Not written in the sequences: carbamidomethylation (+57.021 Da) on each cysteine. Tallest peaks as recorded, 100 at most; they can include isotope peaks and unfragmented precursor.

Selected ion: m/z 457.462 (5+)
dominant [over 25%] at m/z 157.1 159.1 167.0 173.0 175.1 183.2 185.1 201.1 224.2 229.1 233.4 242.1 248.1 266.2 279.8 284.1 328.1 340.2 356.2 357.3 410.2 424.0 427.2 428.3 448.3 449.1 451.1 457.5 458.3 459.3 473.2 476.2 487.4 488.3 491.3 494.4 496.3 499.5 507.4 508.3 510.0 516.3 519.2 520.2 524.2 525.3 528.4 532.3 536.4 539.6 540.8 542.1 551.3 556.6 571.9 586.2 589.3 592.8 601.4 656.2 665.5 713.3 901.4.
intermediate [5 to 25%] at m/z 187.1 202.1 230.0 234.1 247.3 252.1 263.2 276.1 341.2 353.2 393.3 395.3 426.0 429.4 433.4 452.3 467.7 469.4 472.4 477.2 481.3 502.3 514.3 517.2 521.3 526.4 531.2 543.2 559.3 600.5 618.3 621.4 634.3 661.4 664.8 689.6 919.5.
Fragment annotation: y2 242.1, y5 525.3, y6 661.4, y8 919.5, y11(2+) 621.4, y13(2+) 713.3, y13(3+) 476.2, b2 229.1, b3 328.1, a2 201.1, y5 isotope 526.4
Best hit: VEVK(+8.01)EEK(+8.01)PSVSK(+8.01)EEK(+8.01)PSVSK(+8.01) (firm)
Modifications: a heavy SILAC label on K4, a heavy SILAC label on K7, a heavy SILAC label on K12, a heavy SILAC label on K15 and a heavy SILAC label on K20; Backbone bonds with an ion: 8 of 19; Protein match: Band 4.1-like protein 2 (EPB41L2, O43491); Residues: 141-160; Taxon: Homo sapiens; Precursor neutral mass: 2282.274 Da

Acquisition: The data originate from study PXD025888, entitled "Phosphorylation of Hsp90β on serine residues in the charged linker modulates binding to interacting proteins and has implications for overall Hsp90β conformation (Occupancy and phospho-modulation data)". Sample organism: Homo sapiens. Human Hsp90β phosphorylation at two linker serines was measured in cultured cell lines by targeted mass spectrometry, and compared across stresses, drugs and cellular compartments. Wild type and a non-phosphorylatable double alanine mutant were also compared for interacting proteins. Acquired on Orbitrap Fusion. Fragment masses are of low resolution, good to about 0.5 m/z.